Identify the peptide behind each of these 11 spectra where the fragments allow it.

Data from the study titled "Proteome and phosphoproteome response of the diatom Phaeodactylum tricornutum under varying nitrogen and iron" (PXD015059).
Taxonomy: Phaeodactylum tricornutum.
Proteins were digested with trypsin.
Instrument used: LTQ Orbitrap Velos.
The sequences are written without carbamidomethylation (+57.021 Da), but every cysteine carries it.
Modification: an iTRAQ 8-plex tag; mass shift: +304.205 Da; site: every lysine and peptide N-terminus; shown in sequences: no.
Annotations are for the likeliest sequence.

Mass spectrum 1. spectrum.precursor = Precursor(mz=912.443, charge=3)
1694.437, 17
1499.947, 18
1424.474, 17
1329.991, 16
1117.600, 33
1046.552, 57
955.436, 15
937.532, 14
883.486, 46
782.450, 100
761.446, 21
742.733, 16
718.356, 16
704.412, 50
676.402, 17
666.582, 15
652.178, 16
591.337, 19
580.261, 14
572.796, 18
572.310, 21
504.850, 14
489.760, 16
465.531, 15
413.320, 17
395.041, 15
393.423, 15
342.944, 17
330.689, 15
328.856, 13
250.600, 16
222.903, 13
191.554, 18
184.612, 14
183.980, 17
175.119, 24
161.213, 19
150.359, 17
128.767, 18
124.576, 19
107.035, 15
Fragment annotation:
175.12,y1
572.31,y6
591.34,b4
704.41,b5
761.45,b6
782.45,y8
883.49,y9
1046.55,y10
1117.60,y11
Possible sequences:
1. GGTALGS[+79.9663]SSSAADATAYTPLSPAAAR: toss-up, 40%
2. GGTALGSS[+79.9663]SSAADATAYTPLSPAAAR: long shot, 20%
3. GGTALGSSS[+79.9663]SAADATAYTPLSPAAAR: long shot, 15%
4. GGTALGSSSS[+79.9663]AADATAYTPLSPAAAR: long shot, 10%
5. something else: long shot, 15%
Source protein: C2H2-type domain-containing protein (PTTT1_LOCUS8140, A0A8J9S3P4)
Protein positions: 115-140

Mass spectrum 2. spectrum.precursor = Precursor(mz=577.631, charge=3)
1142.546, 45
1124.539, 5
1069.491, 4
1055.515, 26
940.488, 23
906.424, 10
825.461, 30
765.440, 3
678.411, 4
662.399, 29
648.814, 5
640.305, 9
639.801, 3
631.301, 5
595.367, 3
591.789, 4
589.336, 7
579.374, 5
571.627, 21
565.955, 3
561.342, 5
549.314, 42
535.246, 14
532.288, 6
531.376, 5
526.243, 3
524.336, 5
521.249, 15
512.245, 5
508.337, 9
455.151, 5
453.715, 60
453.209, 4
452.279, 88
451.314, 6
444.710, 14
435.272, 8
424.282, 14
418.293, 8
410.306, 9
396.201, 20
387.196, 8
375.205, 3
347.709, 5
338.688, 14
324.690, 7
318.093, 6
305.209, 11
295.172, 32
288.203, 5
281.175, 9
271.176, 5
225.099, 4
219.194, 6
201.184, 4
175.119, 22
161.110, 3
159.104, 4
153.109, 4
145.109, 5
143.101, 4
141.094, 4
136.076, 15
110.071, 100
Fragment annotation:
110.07,imm H
136.08,imm Y
175.12,y1
225.10,int. HS
271.18,y2-NH3
288.20,y2
295.17,b2²⁺
318.09,int. SDD
338.69,b3²⁺
375.21,int. INF
387.20,b4-H2O²⁺
396.20,b4²⁺
424.28,a1
435.27,y3
444.71,b5-H2O²⁺
452.28,b1
453.72,b5²⁺
455.15,int. HSDD
526.24,b6-H2O²⁺
532.29,y4-NH3
535.25,b6²⁺
549.31,y4
561.34,a2
571.63,prec-H2O³⁺
589.34,b2
591.79,b7²⁺
631.30,y10-H2O²⁺
639.80,b8-H2O²⁺
640.31,y10²⁺
648.81,b8²⁺
662.40,y5
825.46,y6
906.42,b5
940.49,y7
1055.52,y8
1069.49,b6
1124.54,y9-H2O
1142.55,y9
Possible sequences:
1. FHSDDYINFLR: near certain, 99%
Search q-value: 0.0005
Source protein: Histone deacetylase (PHATRDRAFT_51026, B7G263)
Protein positions: 63-73

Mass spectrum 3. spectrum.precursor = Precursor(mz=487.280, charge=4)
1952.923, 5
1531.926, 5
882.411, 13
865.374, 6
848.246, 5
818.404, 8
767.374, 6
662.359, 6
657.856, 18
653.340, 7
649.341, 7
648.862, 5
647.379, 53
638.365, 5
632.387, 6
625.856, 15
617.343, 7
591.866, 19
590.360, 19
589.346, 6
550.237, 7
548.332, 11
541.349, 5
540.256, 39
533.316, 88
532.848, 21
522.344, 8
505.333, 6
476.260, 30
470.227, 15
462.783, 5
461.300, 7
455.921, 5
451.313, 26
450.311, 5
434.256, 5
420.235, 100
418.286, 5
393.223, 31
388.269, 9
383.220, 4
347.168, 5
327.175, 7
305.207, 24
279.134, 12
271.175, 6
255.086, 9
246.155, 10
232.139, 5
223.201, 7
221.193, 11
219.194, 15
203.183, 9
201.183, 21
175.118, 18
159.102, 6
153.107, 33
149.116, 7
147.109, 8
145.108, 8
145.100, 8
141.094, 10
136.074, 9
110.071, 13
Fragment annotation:
175.12,y1
246.16,y2
327.18,y5²⁺
393.22,y3
420.24,b1
476.26,y4-CH4SO
505.33,a2
532.85,b4²⁺
533.32,b2
540.26,y4
548.33,int. KD
589.35,y5-CH4SO
590.36,b5²⁺
625.86,y8-CH4SO²⁺
632.39,b3
647.38,b6²⁺
649.34,y8-NH3²⁺
653.34,y5
657.86,y8²⁺
767.37,y6
865.37,y7-NH3
882.41,y7
Possible sequences:
1. DIVKDNIM[+15.9949]FAR: near certain, 99%
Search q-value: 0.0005
Source protein: Nucleolar protein 56 (PTTT1_LOCUS44610, A0A8J9TDF4)
Protein positions: 210-220

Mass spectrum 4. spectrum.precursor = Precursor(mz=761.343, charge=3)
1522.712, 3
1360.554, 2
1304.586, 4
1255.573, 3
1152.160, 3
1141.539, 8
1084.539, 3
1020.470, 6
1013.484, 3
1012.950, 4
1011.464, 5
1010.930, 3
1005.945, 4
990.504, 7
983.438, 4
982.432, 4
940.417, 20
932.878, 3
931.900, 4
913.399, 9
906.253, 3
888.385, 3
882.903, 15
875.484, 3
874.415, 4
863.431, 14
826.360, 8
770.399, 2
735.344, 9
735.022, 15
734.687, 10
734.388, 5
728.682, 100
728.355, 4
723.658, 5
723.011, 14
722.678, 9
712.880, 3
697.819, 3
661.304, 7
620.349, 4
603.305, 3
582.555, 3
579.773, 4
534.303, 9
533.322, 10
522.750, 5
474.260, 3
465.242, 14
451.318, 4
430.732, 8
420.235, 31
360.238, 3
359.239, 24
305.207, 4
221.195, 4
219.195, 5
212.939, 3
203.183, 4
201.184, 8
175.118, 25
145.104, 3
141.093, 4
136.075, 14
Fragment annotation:
136.08,imm Y
175.12,y1
359.24,y3
420.24,b1
430.73,y7²⁺
465.24,y8-H3PO4²⁺
474.26,y4
522.75,y9-H3PO4²⁺
533.32,b2
579.77,y11-H3PO4²⁺
603.31,y5
620.35,b3
661.30,y12-H3PO4²⁺
728.68,prec-H3PO4³⁺
734.39,b4
826.36,y15-H3PO4²⁺
863.43,b5
882.90,y16-H3PO4²⁺
913.40,b14-H3PO4²⁺
931.90,y16²⁺
1255.57,b9
Possible sequences:
1. DISNEYGGDS[+79.9663]TREDLAR: very likely, 90%
2. DISNEYGGDST[+79.9663]REDLAR: long shot, 10%
Source protein: Uncharacterized protein (PTTT1_LOCUS32858, A0A8J9TGD3)
Protein positions: 19-35

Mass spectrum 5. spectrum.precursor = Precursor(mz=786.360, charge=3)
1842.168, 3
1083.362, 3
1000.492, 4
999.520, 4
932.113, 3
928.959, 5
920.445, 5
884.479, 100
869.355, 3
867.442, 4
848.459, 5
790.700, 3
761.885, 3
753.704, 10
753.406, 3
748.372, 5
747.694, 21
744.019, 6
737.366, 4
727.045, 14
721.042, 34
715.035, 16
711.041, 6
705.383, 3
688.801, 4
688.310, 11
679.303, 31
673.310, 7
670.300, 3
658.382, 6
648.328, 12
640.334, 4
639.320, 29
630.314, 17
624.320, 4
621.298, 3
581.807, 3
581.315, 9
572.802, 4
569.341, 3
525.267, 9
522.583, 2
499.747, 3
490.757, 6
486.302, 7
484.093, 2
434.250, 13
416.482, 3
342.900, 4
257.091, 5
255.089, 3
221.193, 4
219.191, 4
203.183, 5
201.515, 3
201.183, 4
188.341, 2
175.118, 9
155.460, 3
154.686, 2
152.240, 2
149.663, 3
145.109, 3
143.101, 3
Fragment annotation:
175.12,y1
434.25,b1
486.30,y4
490.76,b6-H3PO4²⁺
569.34,y5-H2O
581.32,b2
658.38,y6
688.31,b9-H3PO4²⁺
737.37,b4-H3PO4
753.70,prec-H3PO4³⁺
867.44,y8-NH3
884.48,y8
999.52,y9
Possible sequences:
1. EFS[+79.9663]SSRS[+79.9663]LDPEATPITR: long shot, 35%
2. EFSS[+79.9663]SRS[+79.9663]LDPEATPITR: long shot, 35%
3. EFSSS[+79.9663]RS[+79.9663]LDPEATPITR: long shot, 20%
Source protein: Uncharacterized protein (PHATRDRAFT_44848, B7FVV9)
Protein positions: 429-445

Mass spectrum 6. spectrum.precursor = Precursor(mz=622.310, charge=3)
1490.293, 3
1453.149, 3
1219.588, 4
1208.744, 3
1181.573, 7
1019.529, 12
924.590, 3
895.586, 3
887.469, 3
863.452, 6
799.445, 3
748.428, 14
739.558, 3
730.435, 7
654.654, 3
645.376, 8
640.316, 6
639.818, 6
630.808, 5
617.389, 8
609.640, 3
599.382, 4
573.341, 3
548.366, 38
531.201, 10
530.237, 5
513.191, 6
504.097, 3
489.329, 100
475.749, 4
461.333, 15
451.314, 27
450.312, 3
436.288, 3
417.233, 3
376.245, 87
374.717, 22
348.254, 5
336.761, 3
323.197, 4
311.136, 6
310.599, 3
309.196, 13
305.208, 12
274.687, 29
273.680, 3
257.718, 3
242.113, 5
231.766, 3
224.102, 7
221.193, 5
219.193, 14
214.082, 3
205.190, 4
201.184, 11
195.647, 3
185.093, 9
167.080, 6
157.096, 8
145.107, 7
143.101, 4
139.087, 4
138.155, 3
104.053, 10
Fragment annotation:
104.05,imm M
224.10,int. PSG-H2O
242.11,int. PSG
274.69,y2²⁺
305.21,tag ion
309.20,y3-H3PO4²⁺
348.25,a1
374.72,y4-H3PO4²⁺
376.25,b1
451.31,y1
461.33,a2
475.75,y6-H3PO4²⁺
489.33,b2
531.20,int. PSGSSD
548.37,y2
617.39,y3-H3PO4
639.82,y10-H3PO4²⁺
640.32,y10-H3PO4²⁺ 13C
730.44,b5
748.43,y4-H3PO4
863.45,y5-H3PO4
1019.53,b8
1181.57,y9-H3PO4
1219.59,b10-H3PO4
Possible sequences:
1. AIPSGSSDMS[+79.9663]PK: very likely, 90%
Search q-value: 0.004
Source protein: FAM13A-like domain-containing protein (PTTT1_LOCUS46286, A0A8J9XBN8)
Protein positions: 678-689

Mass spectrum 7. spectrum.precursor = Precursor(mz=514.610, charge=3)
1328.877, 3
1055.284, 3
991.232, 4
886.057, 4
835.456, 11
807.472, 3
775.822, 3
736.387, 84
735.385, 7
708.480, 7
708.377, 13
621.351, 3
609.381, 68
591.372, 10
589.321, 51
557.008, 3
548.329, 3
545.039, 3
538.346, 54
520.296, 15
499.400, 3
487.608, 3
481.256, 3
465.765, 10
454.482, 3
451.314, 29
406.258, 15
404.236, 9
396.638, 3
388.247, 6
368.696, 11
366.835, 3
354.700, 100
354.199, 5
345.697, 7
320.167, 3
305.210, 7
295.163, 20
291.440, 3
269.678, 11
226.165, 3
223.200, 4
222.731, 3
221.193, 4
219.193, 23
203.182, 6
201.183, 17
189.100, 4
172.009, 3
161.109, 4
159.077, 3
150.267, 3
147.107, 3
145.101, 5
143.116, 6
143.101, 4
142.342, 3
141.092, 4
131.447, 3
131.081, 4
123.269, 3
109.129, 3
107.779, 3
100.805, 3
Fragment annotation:
131.08,int. AS-CO
159.08,int. AS
226.17,y1²⁺
269.68,y2²⁺
305.21,tag ion
406.26,b1
451.31,y1
520.30,b2
538.35,y2
589.32,b3-H3PO4
591.37,y3-H2O
609.38,y3
736.39,b4-H3PO4
835.46,b5-H3PO4
Possible sequences:
1. TNS[+79.9663]FVASK: near certain, 99%
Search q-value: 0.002
Source protein: WW domain-containing protein (PHATRDRAFT_47710, B7G4M2)
Protein positions: 536-543

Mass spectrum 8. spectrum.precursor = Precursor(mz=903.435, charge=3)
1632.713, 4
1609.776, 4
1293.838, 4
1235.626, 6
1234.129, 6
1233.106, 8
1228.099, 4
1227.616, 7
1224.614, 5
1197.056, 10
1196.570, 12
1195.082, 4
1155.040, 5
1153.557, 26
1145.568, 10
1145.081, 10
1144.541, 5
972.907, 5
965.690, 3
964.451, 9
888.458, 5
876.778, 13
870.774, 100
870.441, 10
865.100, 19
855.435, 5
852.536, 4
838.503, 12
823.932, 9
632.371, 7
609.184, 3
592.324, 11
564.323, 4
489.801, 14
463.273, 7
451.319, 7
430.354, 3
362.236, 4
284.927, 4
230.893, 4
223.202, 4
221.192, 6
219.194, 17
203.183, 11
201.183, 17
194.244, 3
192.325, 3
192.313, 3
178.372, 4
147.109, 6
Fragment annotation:
362.24,b1
451.32,y1
463.27,b2
489.80,y6²⁺
564.32,a3
592.32,b3
632.37,y9²⁺
823.93,y13-H3PO4²⁺
870.77,prec-H3PO4³⁺
964.45,b6
1632.71,b13-H3PO4
Possible sequences:
1. GTEQEDS[+79.9663]QGEAVDRGNLSK: likely, 80%
2. GTEQEDSQGEAVDRGNLS[+79.9663]K: long shot, 10%
Source protein: Uncharacterized protein (PHATRDRAFT_48982, B7G937)
Protein positions: 712-730

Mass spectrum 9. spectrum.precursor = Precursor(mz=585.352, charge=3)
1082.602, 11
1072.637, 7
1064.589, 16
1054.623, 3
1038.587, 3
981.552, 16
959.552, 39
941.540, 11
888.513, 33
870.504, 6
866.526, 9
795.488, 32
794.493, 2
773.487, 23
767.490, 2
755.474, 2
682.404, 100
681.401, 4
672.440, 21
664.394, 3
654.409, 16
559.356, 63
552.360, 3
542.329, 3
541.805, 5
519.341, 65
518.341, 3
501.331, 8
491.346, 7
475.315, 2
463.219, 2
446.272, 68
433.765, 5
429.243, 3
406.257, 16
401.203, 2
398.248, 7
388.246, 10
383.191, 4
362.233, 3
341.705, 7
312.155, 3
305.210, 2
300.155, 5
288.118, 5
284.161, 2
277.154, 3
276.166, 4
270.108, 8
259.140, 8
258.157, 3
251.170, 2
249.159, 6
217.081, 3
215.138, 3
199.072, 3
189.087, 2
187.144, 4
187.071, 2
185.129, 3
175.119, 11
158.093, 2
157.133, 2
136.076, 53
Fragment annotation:
136.08,imm Y
157.13,int. IA-CO
158.09,y1-NH3
175.12,y1
185.13,int. IA
187.07,int. AD
187.14,int. TL-CO
189.09,int. DT-CO
199.07,int. DT-H2O
215.14,int. TL
217.08,int. DT
249.16,int. LY-CO
258.16,y2-H2O
259.14,y2-NH3
270.11,int. ADT-H2O
276.17,y2
277.15,int. LY
288.12,int. ADT
300.16,int. IAD
305.21,tag ion
401.20,int. IADT
406.26,b1
429.24,y4-NH3
446.27,y4
463.22,int. YIAD
491.35,a2
501.33,b2-H2O
519.34,b2
542.33,y5-NH3
559.36,y5
654.41,a3
664.39,b3-H2O
672.44,y6
682.40,b3
755.47,y7-H2O
767.49,a4
773.49,y7
795.49,b4
866.53,b5
870.50,y8-H2O
888.51,y8
941.54,y9-H2O
959.55,y9
981.55,b6
1054.62,y10-H2O
1064.59,b7-H2O
1072.64,y10
1082.60,b7
Possible sequences:
1. TLYIADTLLGLTR: near certain, 99%
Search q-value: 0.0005
Source protein: Strictosidine synthase conserved region domain-containing protein (PHATRDRAFT_44479, B7FU94)
Protein positions: 184-196

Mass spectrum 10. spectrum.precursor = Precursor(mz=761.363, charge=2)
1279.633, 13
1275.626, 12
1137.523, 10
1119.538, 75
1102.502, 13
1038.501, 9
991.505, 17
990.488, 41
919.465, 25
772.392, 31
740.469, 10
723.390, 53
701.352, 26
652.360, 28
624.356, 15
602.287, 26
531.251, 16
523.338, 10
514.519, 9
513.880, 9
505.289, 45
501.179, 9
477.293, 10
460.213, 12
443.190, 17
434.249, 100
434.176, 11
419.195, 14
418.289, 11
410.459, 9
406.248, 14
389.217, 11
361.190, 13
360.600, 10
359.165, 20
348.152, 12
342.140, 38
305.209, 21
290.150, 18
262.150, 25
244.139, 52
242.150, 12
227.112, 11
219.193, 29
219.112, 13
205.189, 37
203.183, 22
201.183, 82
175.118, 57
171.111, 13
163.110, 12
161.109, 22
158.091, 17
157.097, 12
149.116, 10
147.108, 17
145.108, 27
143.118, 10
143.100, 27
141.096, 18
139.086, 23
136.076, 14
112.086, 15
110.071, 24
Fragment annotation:
112.09,imm R-NH3
158.09,y1-NH3
175.12,y1
242.15,int. AVA
244.14,y2-H3PO4
290.15,int. AFA
305.21,tag ion
359.17,y3-H3PO4
389.22,int. AFAV
434.25,b1
460.21,y4-H3PO4
477.29,a2
505.29,b2
531.25,y5-H3PO4
602.29,y6-H3PO4
624.36,a3
652.36,b3
701.35,y7-H3PO4
723.39,b4
772.39,y8-H3PO4
919.47,y9-H3PO4
990.49,y10-H3PO4
Possible sequences:
1. EAFAVAATDS[+79.9663]R: very likely, 95%
Source protein: Secreted protein (PHATR_46711, B5Y3J5)
Protein positions: 94-104

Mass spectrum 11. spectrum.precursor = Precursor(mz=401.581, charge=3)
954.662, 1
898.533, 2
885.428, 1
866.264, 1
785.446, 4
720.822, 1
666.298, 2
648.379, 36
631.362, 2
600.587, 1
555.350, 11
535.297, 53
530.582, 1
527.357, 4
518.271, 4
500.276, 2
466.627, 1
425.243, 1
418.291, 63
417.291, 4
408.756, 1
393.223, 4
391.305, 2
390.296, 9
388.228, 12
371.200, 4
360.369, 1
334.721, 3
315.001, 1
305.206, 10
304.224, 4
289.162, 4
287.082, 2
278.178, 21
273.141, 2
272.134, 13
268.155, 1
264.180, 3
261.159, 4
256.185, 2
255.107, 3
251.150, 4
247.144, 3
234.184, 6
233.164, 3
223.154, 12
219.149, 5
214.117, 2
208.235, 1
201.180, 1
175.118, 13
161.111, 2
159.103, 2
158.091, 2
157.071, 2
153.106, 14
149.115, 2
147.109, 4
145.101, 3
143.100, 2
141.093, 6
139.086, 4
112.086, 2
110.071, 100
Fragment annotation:
110.07,imm H
112.09,imm R-NH3
158.09,y1-NH3
175.12,y1
214.12,int. VN
219.15,int. FV-CO
223.15,int. HI-CO
233.16,int. IF-CO
247.14,int. FV
251.15,int. HI
261.16,int. IF
268.16,y4²⁺
272.13,y2-NH3
278.18,b2²⁺
289.16,y2
334.72,b3²⁺
371.20,y3-NH3
388.23,y3
390.30,a1
393.22,y6²⁺
418.29,b1
518.27,y4-NH3
527.36,a2
535.30,y4
555.35,b2
631.36,y5-NH3
648.38,y5
785.45,y6
Possible sequences:
1. IHIFVNR: near certain, 99%
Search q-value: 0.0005
Source protein: PITH domain-containing protein (PTTT1_LOCUS5019, A0A8J9X1C1)
Protein positions: 22-28